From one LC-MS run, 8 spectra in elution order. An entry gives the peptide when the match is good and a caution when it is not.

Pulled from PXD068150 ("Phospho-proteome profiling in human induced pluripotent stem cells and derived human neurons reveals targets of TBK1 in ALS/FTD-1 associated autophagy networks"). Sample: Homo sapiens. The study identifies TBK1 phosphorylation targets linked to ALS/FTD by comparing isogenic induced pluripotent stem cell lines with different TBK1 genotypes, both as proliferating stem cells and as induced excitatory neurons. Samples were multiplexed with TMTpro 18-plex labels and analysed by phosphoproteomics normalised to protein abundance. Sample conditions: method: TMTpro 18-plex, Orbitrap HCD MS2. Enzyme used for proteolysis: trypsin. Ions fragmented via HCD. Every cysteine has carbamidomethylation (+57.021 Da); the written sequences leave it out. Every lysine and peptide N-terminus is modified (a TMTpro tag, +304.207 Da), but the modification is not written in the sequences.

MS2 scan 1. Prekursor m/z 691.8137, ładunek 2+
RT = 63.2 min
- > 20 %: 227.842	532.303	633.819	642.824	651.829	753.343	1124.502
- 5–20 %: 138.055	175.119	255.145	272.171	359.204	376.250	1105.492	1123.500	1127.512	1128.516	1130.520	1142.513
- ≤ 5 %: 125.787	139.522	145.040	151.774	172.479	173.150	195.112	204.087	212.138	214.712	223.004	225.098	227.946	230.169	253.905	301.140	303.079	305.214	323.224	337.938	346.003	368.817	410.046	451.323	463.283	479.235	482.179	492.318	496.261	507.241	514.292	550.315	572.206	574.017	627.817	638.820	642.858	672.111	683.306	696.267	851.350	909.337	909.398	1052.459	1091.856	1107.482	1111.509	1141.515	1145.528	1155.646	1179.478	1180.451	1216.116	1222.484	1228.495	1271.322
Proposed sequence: ASS[Phospho]PCHSPR [almost certain, 99%]
Theoretical neutral mass: 1381.6134 Da
Error: -0.4 ppm
Protein: Kinesin-like protein KIF18B (KIF18B, Q86Y91)
Order taken from the database: P4-C5
Matched peaks:
* 175.12 = y1
* 255.15 = y2-17
* 272.17 = y2
* 305.21 = intact tag
* 359.20 = y3
* 376.25 = b1
* 463.28 = b2
* 479.24 = y4-17
* 482.18 = internal PCHS
* 496.26 = y4
* 507.24 = b7-98(2+)
* 532.30 = b3-98
* 642.82 = p-98(2+)
* 683.31 = p-17(2+)
* 753.34 = y6
* 909.40 = y8-98

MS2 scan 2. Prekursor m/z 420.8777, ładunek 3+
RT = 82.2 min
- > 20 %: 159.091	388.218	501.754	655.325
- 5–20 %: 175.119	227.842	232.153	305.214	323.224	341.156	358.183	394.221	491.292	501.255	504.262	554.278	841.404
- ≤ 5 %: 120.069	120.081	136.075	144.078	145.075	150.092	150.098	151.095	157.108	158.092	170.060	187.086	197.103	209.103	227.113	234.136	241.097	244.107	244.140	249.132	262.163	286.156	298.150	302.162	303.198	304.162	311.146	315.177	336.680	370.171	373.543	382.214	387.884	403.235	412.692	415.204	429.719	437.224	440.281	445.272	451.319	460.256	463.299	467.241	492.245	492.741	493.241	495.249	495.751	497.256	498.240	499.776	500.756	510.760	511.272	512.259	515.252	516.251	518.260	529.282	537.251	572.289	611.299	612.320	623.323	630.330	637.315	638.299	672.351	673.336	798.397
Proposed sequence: WTGRNS[Phospho]R [almost certain, 98%]
Theoretical neutral mass: 1259.6097 Da
Error: +1.3 ppm
Protein: Inositol polyphosphate-4-phosphatase type I A (INPP4A, Q96PE3)
Order taken from the database: T2-R4
Matched peaks:
* 157.11 = y1-18
* 158.09 = y1-17
* 159.09 = imm(W)
* 175.12 = y1
* 244.14 = y2-98
* 286.16 = y5-98(2+)
* 305.21 = intact tag
* 315.18 = internal TGR
* 336.68 = y6-98(2+)
* 358.18 = y3-98
* 388.22 = p-98(3+)
* 403.24 = b4(2+)
* 415.20 = p-17(3+)
* 460.26 = b5(2+)
* 463.30 = a1
* 491.29 = b1
* 672.35 = y6-98

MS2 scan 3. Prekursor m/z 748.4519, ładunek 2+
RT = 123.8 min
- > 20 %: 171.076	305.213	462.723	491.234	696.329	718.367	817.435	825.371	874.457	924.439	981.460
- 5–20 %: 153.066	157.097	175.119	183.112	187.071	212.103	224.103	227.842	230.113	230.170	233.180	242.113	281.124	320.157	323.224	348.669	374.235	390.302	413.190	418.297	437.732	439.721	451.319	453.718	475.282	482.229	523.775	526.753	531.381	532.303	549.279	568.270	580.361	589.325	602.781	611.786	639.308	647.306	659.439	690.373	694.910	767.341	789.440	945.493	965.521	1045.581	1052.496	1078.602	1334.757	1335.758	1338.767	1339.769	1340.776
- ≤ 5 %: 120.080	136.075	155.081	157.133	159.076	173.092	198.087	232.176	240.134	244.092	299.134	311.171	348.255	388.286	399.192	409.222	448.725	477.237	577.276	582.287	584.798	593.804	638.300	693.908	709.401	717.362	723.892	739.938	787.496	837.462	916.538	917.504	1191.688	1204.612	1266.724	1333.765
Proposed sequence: LLQQEEK [highly likely, 90%]
Theoretical neutral mass: 1494.8903 Da
Error: -0.7 ppm
Protein: Nucleolar protein 10 (NOL10, Q9BSC4)
Order taken from the database: none
Matched peaks:
* 305.21 = intact tag
* 390.30 = a1
* 418.30 = b1
* 451.32 = y1
* 531.38 = b2
* 580.36 = y2
* 659.44 = b3
* 709.40 = y3
* 739.94 = p-17(2+)
* 787.50 = b4
* 837.46 = y4
* 916.54 = b5
* 965.52 = y5
* 1045.58 = b6
* 1078.60 = y6

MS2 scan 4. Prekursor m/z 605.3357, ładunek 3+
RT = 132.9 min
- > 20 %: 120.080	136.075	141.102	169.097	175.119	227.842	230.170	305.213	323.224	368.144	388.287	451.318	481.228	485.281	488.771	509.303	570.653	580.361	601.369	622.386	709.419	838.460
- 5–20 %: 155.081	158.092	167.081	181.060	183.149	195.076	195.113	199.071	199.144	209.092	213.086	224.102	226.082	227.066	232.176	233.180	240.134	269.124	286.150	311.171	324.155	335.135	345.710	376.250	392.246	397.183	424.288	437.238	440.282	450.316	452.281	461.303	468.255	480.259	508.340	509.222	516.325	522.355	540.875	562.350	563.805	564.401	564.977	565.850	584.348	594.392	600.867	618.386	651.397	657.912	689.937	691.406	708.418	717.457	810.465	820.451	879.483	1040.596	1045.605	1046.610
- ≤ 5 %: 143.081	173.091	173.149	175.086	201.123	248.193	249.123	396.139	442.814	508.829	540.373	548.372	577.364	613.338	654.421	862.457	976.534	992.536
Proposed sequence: FGISEPGNQEK [almost certain, 99%]
Theoretical neutral mass: 1812.9867 Da
Error: -0.8 ppm
Order taken from the database: none
Matched peaks:
* 120.08 = imm(F)
* 269.12 = internal PGN
* 305.21 = intact tag
* 345.71 = y3-18(2+)
* 397.18 = internal PGNQ
* 424.29 = a1
* 451.32 = y1
* 452.28 = b1
* 480.26 = y6-17(2+)
* 488.77 = y6(2+)
* 509.30 = b2
* 562.35 = y2-18
* 580.36 = y2
* 594.39 = a3
* 622.39 = b3
* 691.41 = b4-18
* 708.42 = y3
* 709.42 = b4
* 810.47 = a5
* 820.45 = b5-18
* 838.46 = b5
* 862.46 = y5-17
* 879.48 = y5
* 976.53 = y6
* 992.54 = b7

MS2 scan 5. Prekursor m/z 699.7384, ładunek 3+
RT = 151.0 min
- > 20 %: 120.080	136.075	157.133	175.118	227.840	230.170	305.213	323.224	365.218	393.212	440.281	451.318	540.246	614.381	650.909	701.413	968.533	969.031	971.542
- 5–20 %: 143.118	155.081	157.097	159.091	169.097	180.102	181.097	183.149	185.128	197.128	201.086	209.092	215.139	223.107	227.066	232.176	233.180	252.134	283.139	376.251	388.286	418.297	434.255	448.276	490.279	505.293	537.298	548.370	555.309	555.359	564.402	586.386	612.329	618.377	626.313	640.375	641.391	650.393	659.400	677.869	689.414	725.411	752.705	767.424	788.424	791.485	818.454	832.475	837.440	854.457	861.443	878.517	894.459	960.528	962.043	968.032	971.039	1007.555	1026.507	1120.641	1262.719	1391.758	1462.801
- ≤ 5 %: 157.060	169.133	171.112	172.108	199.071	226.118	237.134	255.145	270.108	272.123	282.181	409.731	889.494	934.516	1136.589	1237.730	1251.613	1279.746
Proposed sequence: EALAEAALESPRPALVR [almost certain, 99%]
Theoretical neutral mass: 2096.1914 Da
Error: +0.9 ppm
Protein: Na(+)/H(+) exchange regulatory cofactor NHE-RF1 (NHERF1, O14745)
Order taken from the database: L8-E9, S10-R12, P13-V16
Matched peaks:
* 175.12 = y1
* 305.21 = intact tag
* 434.26 = b1
* 448.28 = y8(2+)
* 505.29 = b2
* 555.36 = y5
* 618.38 = b3
* 640.38 = y12(2+)
* 689.41 = b4
* 791.49 = y7-17
* 818.45 = b5
* 832.48 = y16(2+)
* 878.52 = y8-17
* 889.49 = b6
* 960.53 = b7
* 962.04 = b16(2+)
* 1007.56 = y9-17
* 1120.64 = y10-17
* 1262.72 = y12-17
* 1279.75 = y12
* 1391.76 = y13-17
* 1462.80 = y14-17

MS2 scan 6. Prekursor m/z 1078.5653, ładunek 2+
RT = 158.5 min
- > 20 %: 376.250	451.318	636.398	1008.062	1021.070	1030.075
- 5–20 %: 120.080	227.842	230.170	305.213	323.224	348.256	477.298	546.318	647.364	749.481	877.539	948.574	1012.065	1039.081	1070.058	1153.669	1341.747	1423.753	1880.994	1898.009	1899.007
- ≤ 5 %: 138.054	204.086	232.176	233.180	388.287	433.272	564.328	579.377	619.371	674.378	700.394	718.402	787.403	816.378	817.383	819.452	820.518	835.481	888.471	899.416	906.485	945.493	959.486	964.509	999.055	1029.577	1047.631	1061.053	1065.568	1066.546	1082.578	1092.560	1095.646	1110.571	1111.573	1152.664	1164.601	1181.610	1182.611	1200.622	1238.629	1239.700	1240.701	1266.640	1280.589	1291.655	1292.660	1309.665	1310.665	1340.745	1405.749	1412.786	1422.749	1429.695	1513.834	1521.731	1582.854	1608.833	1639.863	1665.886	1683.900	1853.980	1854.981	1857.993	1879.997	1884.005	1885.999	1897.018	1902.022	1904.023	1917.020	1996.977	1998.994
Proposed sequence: ATST[Phospho]ATSGFAGAIGQK [more likely than not, 80%]; ATS[Phospho]TATSGFAGAIGQK [less likely, 20%]
The site of the modification is ambiguous.
Protein: Peroxisomal multifunctional enzyme type 2 (HSD17B4, P51659)
Matched peaks (first sequence):
* 120.08 = imm(F)
* 305.21 = intact tag
* 348.26 = a1
* 376.25 = b1
* 451.32 = y1
* 477.30 = b2
* 546.32 = b3-18
* 564.33 = b3
* 579.38 = y2
* 619.37 = y3-17
* 636.40 = y3
* 647.36 = b4-98
* 718.40 = b5-98
* 749.48 = y4
* 816.38 = b5
* 819.45 = b6-98
* 820.52 = y5
* 877.54 = y6
* 899.42 = b6-18
* 906.49 = b7-98
* 948.57 = y7
* 1029.58 = p-98(2+)
* 1070.06 = p-17(2+)
* 1095.65 = y8
* 1110.57 = b9-98
* 1152.66 = y9
* 1153.67 = y9 13C
* 1181.61 = b10-98
* 1238.63 = b11-98
* 1239.70 = y10
* 1309.67 = b12-98
* 1310.67 = b12-98 13C
* 1340.75 = y11
* 1341.75 = y11 13C
* 1422.75 = b13-98
* 1423.75 = b13-98 13C

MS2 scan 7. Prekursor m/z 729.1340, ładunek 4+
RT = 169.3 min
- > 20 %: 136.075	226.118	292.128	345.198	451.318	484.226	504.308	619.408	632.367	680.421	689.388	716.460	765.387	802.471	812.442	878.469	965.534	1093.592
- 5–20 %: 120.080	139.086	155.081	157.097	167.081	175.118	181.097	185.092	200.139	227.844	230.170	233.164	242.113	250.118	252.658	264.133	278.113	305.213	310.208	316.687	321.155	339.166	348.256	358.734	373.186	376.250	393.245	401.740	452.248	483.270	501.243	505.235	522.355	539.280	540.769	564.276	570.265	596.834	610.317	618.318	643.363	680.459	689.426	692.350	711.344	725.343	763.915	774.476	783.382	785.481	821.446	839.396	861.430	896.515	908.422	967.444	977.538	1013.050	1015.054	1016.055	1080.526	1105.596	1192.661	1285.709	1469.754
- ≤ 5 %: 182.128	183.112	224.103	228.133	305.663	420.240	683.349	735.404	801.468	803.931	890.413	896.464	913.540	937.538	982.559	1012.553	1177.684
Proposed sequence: AQQGLYQVPGPSPQFQS[Phospho]PPAK [almost certain, 99%]
Theoretical neutral mass: 2912.5083 Da
Error: -0.5 ppm
Protein: Breast cancer anti-estrogen resistance protein 1 (BCAR1, P56945)
Order taken from the database: P9-S12, P13-S17
Matched peaks:
* 120.08 = imm(F)
* 136.08 = imm(Y)
* 155.08 = internal PG
* 157.10 = internal PS-28
* 167.08 = internal PS-18
* 185.09 = internal PS
* 200.14 = internal QV-28
* 224.10 = internal GPS-18
* 226.12 = internal PQ
* 228.13 = internal QV
* 242.11 = internal GPS
* 264.13 = internal YQ-28
* 292.13 = internal YQ
* 305.21 = intact tag
* 310.21 = y3(2+)
* 339.17 = internal PGPS
* 348.26 = a1
* 358.73 = y4(2+)
* 373.19 = internal PQF
* 376.25 = b1
* 393.25 = y5-98(2+)
* 451.32 = y1
* 501.24 = internal PQFQ
* 504.31 = b2
* 522.36 = y2
* 564.28 = internal PGPSPQ
* 619.41 = y3
* 632.37 = b3
* 643.36 = y9-98(2+)
* 683.35 = y9-18(2+)
* 689.39 = b4
* 692.35 = y9(2+)
* 716.46 = y4
* 735.40 = y11-98(2+)
* 763.92 = y12-98(2+)
* 774.48 = a5
* 785.48 = y5-98
* 802.47 = b5
* 812.44 = y13-98(2+)
* 861.43 = y13(2+)
* 913.54 = y6-98
* 937.54 = a6
* 965.53 = b6
* 1093.59 = b7
* 1192.66 = b8
* 1285.71 = y9-98

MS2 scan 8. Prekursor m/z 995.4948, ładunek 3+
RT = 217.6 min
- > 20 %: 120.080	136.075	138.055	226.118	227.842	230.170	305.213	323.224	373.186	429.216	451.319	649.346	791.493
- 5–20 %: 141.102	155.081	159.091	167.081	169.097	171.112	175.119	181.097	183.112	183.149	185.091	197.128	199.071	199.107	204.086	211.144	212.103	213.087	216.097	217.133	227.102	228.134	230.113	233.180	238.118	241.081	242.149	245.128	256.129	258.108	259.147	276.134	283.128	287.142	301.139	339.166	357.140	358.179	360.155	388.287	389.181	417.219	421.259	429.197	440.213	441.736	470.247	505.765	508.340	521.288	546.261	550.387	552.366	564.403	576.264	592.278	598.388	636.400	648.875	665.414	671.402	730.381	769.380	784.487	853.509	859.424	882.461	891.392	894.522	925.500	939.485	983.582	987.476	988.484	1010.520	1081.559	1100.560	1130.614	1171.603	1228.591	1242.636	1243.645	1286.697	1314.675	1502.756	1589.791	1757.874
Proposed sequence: PS[Phospho]SLLGAAM[Oxidation]PASTSAAALQEALENAGR [about even, 55%]; PSS[Phospho]LLGAAM[Oxidation]PASTSAAALQEALENAGR [about even, 45%]
The site of the modification is ambiguous.
Protein: Nuclear pore complex protein Nup155 (NUP155, O75694)
Matched peaks (first sequence):
* 175.12 = y1
* 305.21 = intact tag
* 417.22 = y4
* 546.26 = y5
* 671.40 = b4-98
* 730.38 = y7
* 769.38 = b4
* 784.49 = b5-98
* 859.42 = y8
* 882.46 = b5
* 939.49 = b6
* 983.58 = b8-98
* 987.48 = y9
* 988.48 = y9 13C
* 1010.52 = b7
* 1081.56 = b8
* 1100.56 = y10
* 1130.61 = b9-98
* 1171.60 = y11
* 1228.59 = b9
* 1242.64 = y12